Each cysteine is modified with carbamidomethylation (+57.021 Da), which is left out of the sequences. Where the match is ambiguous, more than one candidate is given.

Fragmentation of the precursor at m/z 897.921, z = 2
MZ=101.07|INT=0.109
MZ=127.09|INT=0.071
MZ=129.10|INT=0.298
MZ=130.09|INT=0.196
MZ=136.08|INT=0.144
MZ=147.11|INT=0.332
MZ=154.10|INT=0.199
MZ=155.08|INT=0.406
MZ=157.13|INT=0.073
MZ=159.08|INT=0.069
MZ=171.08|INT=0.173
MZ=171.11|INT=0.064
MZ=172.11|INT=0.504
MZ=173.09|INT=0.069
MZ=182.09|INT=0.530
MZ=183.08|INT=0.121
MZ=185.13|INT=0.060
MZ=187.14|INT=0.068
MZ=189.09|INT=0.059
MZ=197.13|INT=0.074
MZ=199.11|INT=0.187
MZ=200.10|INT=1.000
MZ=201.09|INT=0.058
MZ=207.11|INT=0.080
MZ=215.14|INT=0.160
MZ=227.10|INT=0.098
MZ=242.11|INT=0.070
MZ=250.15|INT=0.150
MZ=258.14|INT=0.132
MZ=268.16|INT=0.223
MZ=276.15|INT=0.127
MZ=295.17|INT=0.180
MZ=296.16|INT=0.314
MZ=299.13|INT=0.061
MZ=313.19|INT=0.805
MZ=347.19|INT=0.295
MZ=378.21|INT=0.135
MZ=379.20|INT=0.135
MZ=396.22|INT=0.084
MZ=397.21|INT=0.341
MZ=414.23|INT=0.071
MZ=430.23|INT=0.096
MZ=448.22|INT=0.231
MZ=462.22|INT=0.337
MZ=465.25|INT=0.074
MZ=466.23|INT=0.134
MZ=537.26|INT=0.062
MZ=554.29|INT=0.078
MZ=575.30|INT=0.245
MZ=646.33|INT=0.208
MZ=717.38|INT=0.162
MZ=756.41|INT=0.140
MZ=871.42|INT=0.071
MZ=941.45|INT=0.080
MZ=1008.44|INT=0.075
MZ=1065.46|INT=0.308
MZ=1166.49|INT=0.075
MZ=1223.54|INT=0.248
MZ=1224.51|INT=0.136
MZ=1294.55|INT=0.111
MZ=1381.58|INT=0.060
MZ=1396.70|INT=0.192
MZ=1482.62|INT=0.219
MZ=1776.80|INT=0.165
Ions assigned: 147.11 is y1 +K, 276.15 is y2 +E, 347.19 is y3 +A, 462.22 is y4 +D, 575.30 is y5 +L, 646.33 is y6 +A, 717.38 is y7 +A, 1008.44 is y9 +CM, 1065.46 is y10 +G, 1166.49 is y11 +T, 1223.54 is y12 +G, 1294.55 is y13 +A, 1381.58 is y14 +S, 1482.62 is y15 +T, 200.10 is b2 +QA, 313.19 is b3 +I, 414.23 is b4 +T, 129.10 is y1-H2O, 130.09 is y1-NH3, 258.14 is y2-H2O, 182.09 is b2-H2O, 183.08 is b2-NH3, 295.17 is b3-H2O, 296.16 is b3-NH3, 396.22 is b4-H2O, 397.21 is b4-NH3, 554.29 is b6-H2O, 101.07 is a1, 172.11 is a2, 157.13 is internal AI-CO, 159.08 is internal SA, 171.08 is internal TS-H2O, 173.09 is internal AE-CO, 185.13 is internal AI, 187.14 is internal IT-CO, 189.09 is internal TS, 197.13 is internal IT-H2O, 201.09 is internal AE, 215.14 is internal IT
Rank 1: QAITSAGTGCMAALDAEK [firm]
Modified residues: only the fixed ones; Chemical formula: C72H123N21O28S2; Cleavages seen: 15 of 17; Measured neutral mass: 1793.827 Da; Order not shown by the fragments: Q1-A2, C10-M11

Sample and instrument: enzyme=trypsin. Data were collected on Q Exactive. Fragment m/z values are singly charged equivalents where a charge could be assigned, and as recorded otherwise.